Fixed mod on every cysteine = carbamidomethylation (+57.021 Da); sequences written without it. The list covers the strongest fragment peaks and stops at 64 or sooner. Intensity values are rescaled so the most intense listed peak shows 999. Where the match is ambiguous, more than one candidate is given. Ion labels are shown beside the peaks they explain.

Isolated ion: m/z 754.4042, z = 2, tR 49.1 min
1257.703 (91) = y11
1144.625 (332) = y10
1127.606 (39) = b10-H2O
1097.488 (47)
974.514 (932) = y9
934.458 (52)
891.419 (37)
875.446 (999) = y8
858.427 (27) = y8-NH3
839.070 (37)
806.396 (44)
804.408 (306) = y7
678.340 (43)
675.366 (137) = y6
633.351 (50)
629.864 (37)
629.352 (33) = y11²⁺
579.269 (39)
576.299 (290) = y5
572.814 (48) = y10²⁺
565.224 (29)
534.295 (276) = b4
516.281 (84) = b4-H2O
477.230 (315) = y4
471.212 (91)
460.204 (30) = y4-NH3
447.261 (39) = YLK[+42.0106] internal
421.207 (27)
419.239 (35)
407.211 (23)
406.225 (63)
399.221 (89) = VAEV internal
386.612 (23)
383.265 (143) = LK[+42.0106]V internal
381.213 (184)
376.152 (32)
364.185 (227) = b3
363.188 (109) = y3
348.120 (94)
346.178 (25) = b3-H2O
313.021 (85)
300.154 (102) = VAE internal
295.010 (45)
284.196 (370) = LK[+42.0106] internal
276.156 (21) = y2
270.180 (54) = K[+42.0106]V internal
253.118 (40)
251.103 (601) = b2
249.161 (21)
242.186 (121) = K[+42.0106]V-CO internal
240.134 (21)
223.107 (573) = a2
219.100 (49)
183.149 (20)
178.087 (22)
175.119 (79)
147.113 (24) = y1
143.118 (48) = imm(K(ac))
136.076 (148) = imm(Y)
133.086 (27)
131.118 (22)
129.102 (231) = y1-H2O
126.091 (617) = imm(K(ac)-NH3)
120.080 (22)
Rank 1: SYLK[+42.0106]VAEVVNSEK
Match confidence: secure
PTMs: acetylation on K4; Molecular formula: C67H110N16O23; Calculated mass: 1506.7930 Da; Precursor mass error: +0.6 ppm; Protein match: Dedicator of cytokinesis protein 10 (DOCK10, Q96BY6); Position in protein: 1859-1871; Species: Homo sapiens; Precursor neutral mass: 1506.794 Da

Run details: Material from Homo sapiens was analysed. Protein cleavage by trypsin. Peptides were fragmented with HCD.